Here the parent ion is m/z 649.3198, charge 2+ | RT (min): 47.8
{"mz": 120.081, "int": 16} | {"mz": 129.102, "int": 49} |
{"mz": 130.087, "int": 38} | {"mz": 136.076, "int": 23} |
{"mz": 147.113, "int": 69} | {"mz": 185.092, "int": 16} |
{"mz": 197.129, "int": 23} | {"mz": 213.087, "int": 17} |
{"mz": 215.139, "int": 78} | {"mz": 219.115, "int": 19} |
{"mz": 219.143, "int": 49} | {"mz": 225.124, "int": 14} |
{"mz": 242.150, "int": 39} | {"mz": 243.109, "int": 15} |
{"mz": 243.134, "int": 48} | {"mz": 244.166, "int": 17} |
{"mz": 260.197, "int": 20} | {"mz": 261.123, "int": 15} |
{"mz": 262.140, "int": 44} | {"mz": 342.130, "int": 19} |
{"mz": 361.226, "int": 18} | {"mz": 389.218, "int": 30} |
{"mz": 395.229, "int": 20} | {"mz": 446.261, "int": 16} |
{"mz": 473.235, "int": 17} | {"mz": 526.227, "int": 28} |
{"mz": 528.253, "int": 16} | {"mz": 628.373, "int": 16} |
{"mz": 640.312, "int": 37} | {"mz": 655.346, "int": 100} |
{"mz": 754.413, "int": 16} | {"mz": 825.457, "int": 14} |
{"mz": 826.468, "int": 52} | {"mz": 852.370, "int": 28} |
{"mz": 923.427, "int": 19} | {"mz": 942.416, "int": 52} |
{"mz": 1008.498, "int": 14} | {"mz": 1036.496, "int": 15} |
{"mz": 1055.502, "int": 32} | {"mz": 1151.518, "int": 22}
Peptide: ETAGNAVPYTFK
P(correct): 90%
Modified residues: none
Formula: C59H88N14O19
Intensity explained: 34%
Species: Drosophila melanogaster
Neutral mass: 1296.625 Da
Order not shown by the fragments: E1-N5, P8-Y9, T10-F11
What each peak is:
m/z 147.113: y1
m/z 395.229: y3
m/z 655.346: y5
m/z 754.413: y6
m/z 825.457: y7
m/z 129.102: y1-H2O
m/z 130.087: y1-NH3
m/z 213.087: b2-H2O
m/z 526.227: b6-H2O
m/z 243.109: AGN internal
m/z 120.081: imm F
m/z 136.076: imm Y

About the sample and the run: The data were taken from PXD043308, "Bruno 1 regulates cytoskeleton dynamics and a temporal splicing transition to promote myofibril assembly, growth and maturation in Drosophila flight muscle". Sample source (organism): Drosophila melanogaster. Experimental condition: material: flight muscle. The proteins were cleaved with trypsin. MS instrument: Q Exactive HF | fragmentation: HCD.